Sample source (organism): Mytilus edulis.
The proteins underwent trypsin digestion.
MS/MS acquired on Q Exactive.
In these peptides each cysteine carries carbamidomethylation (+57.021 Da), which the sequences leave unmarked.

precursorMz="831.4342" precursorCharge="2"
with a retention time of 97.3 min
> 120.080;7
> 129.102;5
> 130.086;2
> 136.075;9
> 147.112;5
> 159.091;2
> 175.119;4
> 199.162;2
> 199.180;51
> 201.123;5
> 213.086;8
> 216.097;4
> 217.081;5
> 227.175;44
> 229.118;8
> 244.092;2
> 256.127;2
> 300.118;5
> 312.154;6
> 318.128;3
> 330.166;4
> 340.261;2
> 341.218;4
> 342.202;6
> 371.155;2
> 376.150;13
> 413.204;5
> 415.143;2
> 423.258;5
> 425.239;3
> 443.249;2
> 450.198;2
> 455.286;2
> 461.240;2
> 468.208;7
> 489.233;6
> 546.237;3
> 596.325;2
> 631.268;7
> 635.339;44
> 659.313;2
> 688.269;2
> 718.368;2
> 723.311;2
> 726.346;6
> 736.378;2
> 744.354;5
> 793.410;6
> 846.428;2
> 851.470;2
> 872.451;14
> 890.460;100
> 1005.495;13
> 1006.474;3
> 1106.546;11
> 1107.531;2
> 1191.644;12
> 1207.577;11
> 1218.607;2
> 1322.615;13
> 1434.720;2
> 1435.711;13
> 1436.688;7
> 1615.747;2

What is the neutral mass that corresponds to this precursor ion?
A neutral mass of 1660.854 Da follows from (m/z − 1.00728) × 2.

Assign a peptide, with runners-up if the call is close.
ILLDTTDPGTPDYIK (confidence 0.99)

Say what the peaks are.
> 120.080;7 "n/a"
> 129.102;5 "y1-H2O"
> 130.086;2 "y1-NH3"
> 136.075;9 "imm(Y)"
> 147.112;5 "y1"
> 159.091;2 "n/a"
> 175.119;4 "n/a"
> 199.162;2 "n/a"
> 199.180;51 "a2"
> 201.123;5 "internal LD-CO"
> 213.086;8 "internal DP"
> 216.097;4 "n/a"
> 217.081;5 "internal DT"
> 227.175;44 "b2"
> 229.118;8 "internal LD"
> 244.092;2 "n/a"
> 256.127;2 "internal PGT"
> 300.118;5 "internal DTT-H2O"
> 312.154;6 "internal LDT-H2O"
> 318.128;3 "internal DTT"
> 330.166;4 "internal LDT"
> 340.261;2 "b3"
> 341.218;4 "n/a"
> 342.202;6 "internal LLD"
> 371.155;2 "internal TDPG"
> 376.150;13 "internal PDY"
> 413.204;5 "n/a"
> 415.143;2 "n/a"
> 423.258;5 "y3"
> 425.239;3 "n/a"
> 443.249;2 "internal LLDT"
> 450.198;2 "n/a"
> 455.286;2 "b4"
> 461.240;2 "n/a"
> 468.208;7 "internal PGTPD"
> 489.233;6 "internal PDYI"
> 546.237;3 "n/a"
> 596.325;2 "n/a"
> 631.268;7 "internal PGTPDY"
> 635.339;44 "y5"
> 659.313;2 "n/a"
> 688.269;2 "n/a"
> 718.368;2 "y6-H2O"
> 723.311;2 "n/a"
> 726.346;6 "n/a"
> 736.378;2 "y6"
> 744.354;5 "n/a"
> 793.410;6 "y7"
> 846.428;2 "n/a"
> 851.470;2 "n/a"
> 872.451;14 "y8-H2O"
> 890.460;100 "y8"
> 1005.495;13 "y9"
> 1006.474;3 "n/a"
> 1106.546;11 "y10"
> 1107.531;2 "n/a"
> 1191.644;12 "n/a"
> 1207.577;11 "y11"
> 1218.607;2 "n/a"
> 1322.615;13 "y12"
> 1434.720;2 "n/a"
> 1435.711;13 "y13"
> 1436.688;7 "n/a"
> 1615.747;2 "n/a"

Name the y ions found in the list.
y1, y3, y5, y6, y7, y8, y9, y10, y11, y12 and y13.

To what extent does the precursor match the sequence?
-1.3 ppm, based on a calculated m/z of 831.4353.

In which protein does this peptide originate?
LACTB2 (MEDL_51261, A0A8S3U0L6), residues 48 to 62 (not unique: other genes encoding it, 1).